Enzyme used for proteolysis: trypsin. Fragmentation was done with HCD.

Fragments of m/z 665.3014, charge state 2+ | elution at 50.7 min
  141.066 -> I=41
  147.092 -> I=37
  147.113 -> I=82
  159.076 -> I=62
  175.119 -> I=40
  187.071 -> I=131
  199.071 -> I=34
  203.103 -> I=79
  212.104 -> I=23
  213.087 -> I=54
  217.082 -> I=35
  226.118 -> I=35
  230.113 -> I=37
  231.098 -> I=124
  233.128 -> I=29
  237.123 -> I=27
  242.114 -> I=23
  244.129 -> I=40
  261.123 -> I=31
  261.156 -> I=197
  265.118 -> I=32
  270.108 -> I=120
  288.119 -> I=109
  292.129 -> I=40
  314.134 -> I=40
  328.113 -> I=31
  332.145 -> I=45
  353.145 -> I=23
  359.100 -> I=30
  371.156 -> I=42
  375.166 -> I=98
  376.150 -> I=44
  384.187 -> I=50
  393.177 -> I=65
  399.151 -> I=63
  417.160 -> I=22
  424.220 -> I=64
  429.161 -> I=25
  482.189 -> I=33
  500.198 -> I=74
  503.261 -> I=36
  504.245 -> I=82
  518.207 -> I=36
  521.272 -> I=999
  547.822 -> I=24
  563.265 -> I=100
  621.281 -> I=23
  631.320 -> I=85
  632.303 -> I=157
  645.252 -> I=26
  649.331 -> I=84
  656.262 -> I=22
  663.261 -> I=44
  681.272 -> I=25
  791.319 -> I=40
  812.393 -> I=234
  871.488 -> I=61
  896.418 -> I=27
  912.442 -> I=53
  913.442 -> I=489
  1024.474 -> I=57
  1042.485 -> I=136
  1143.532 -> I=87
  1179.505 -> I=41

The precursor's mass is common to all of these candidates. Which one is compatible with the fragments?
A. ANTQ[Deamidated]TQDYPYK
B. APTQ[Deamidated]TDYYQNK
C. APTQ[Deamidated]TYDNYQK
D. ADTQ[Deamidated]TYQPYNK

The answer is D. Matched ions (b and y): 1 for A, 2 for B, 1 for C and 14 for D.

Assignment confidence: 0.99
Interpreted peaks: [(147.113, "y1"), (159.076, "a2"), (187.071, "b2"), (199.071, "internal DT-H2O"), (203.103, "internal TQ[Deamidated]-CO"), (213.087, "internal TQ[Deamidated]-H2O"), (217.082, "internal DT"), (226.118, "internal QP"), (231.098, "internal TQ[Deamidated]"), (233.128, "internal PY-CO"), (237.123, "internal TY-CO"), (244.129, "y2-NH3"), (261.123, "internal PY"), (261.156, "y2"), (265.118, "internal TY"), (270.108, "b3-H2O"), (288.119, "b3"), (292.129, "internal YQ"), (314.134, "internal TQ[Deamidated]T-H2O"), (332.145, "internal TQ[Deamidated]T"), (375.166, "internal PYN"), (393.177, "internal TYQ"), (399.151, "b4-H2O"), (417.160, "b4"), (424.220, "y3"), (500.198, "b5-H2O"), (503.261, "y4-H2O"), (504.245, "y4-NH3"), (518.207, "b5"), (521.272, "y4"), (563.265, "y9-H2O++"), (632.303, "y5-NH3"), (649.331, "y5"), (663.261, "b6-H2O"), (681.272, "b6"), (791.319, "b7-H2O"), (812.393, "y6"), (896.418, "y7-NH3"), (913.442, "y7"), (1024.474, "y8-H2O"), (1042.485, "y8"), (1143.532, "y9")]